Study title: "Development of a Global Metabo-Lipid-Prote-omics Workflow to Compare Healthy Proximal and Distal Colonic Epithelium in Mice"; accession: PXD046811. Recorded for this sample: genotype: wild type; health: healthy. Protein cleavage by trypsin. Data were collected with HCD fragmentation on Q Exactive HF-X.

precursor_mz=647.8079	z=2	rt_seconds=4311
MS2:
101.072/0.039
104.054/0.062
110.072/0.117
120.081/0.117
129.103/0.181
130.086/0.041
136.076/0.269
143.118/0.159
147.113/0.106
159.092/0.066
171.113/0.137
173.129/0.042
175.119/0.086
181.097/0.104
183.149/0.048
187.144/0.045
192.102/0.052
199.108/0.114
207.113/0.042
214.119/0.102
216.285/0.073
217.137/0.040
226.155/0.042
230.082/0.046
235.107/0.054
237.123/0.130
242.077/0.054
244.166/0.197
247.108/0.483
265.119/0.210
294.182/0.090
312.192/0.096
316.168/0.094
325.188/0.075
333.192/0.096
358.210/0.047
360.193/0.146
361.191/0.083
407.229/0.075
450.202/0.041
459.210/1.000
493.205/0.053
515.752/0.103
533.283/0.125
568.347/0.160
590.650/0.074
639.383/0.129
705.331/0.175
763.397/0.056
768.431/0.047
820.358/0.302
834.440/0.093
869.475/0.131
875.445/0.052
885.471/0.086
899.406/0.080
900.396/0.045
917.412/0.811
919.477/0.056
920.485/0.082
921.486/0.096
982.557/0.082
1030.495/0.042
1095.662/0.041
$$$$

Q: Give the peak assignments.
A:
  136.076 imm. Y
  159.092 imm. W
  175.119 y1
  237.123 a2
  247.108 b2-H2O
  265.119 b2
  294.182 int TLP-H2O
  312.192 int TLP
  360.193 b3-H2O
  450.202 y8-H2O++
  459.210 y8++
  515.752 y9++
  533.283 y4
  705.331 y6
  820.358 y7
  899.406 y8-H2O
  917.412 y8
  1030.495 y9

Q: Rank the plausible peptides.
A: YTLPN(deam)GDTAWR
Reliability: confident, 99%

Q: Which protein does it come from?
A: von Willebrand factor A domain-containing protein 8 (Vwa8, Q8CC88), residues 486 to 496.

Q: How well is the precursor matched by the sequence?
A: The m/z should be 647.8068 in theory, so the error is +1.8 ppm.